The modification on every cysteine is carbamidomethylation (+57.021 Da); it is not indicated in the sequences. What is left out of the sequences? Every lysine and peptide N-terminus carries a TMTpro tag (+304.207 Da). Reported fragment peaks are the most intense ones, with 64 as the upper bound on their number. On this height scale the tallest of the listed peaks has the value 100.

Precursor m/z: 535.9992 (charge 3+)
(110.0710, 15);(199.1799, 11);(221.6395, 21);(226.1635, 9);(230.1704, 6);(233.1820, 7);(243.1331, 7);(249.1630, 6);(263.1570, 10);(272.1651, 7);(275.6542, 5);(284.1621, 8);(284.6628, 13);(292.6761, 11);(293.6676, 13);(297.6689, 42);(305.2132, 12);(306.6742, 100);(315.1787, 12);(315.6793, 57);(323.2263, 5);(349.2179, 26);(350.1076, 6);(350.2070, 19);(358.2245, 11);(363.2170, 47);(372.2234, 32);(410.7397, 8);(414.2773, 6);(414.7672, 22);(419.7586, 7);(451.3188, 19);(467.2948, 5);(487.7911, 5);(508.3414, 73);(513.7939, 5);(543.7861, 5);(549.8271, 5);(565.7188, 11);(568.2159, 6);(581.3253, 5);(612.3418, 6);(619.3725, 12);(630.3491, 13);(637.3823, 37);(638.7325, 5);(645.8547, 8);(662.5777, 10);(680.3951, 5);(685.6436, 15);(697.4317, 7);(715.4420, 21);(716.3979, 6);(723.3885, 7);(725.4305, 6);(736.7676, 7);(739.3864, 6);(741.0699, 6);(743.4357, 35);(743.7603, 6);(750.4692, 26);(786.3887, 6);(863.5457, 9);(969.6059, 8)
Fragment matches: 306.6742: b3-18^2+, 508.3414: y2, 315.6793: b3^2+, 363.2170: b4-18^2+, 637.3823: y3, 743.4357: b4, 372.2234: b4^2+, 750.4692: y4, 221.6395: b1^2+, 715.4420: a4, 451.3188: y1, 110.0710: imm H, 630.3491: b3, 619.3725: y3-18, 305.2132: whole tag, 263.1570: b2-18^2+, 226.1635: y1^2+, 863.5457: y5, 969.6059: b6, 419.7586: b5-18^2+, 272.1651: b2^2+, 243.1331: internal-LE, 725.4305: b4-18, 414.2773: a1, 612.3418: b3-18, 549.8271: b7^2+
Suggested sequence: HTSLILEGK
Confidence in the match: confident
PTMs: only the fixed ones; Theoretical neutral mass: 1604.9747 Da; Matched intensity: 62%; Protein's organism: Homo sapiens; Precursor neutral mass: 1604.976 Da; Peptide ends: one end was not made by the enzyme; Stretches of unproven order: none

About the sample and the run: The biological source of the sample is Homo sapiens. Sample conditions: run type: fraction series; material: spinal cord tissue; extract: high-pH reversed-phase peptide fraction; fraction: 05. Proteolysis: trypsin. Run on Orbitrap Astral, fragmented with HCD.